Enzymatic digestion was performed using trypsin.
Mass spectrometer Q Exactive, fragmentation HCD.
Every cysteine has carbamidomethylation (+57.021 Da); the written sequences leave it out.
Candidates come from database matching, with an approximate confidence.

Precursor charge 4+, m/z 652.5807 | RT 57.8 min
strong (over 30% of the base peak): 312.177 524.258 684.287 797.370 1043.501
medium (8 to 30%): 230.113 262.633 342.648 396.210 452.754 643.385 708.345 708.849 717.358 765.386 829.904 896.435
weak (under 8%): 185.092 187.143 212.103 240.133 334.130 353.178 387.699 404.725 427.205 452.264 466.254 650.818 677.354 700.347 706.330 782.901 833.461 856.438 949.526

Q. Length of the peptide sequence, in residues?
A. 21 residues long.

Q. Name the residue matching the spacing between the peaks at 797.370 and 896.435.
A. The peaks are 99.065 apart, matching valine (V) with residue mass 99.068.

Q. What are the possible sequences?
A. QTHK[GG]NLLTQEGSIFVLCPDHR
Conf.: 0.99
Alternative assignments: none

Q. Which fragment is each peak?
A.
312.177	y2
427.205	y3
524.258	y4
262.633	y4^2+
684.287	y5
342.648	y5^2+
797.370	y6
896.435	y7
1043.501	y8
650.818	y11^2+
829.904	y14^2+
230.113	b2
949.526	b7
782.901	b13^2+
856.438	b14^2+
334.130	y5-NH3^2+
212.103	b2-H2O
706.330	b5-NH3
353.178	b5-H2O^2+
466.254	b7-H2O^2+
717.358	b12-H2O^2+

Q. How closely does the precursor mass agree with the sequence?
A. The error is -3.3 ppm, given a calculated m/z of 652.5829.

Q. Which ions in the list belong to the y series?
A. y2, y3, y4, y5, y6, y7, y8, y11 and y14.

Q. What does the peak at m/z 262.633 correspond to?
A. The peak at m/z 262.633 is the ion y4^2+, which here means the last 4 residues (PDHR), charge 2+.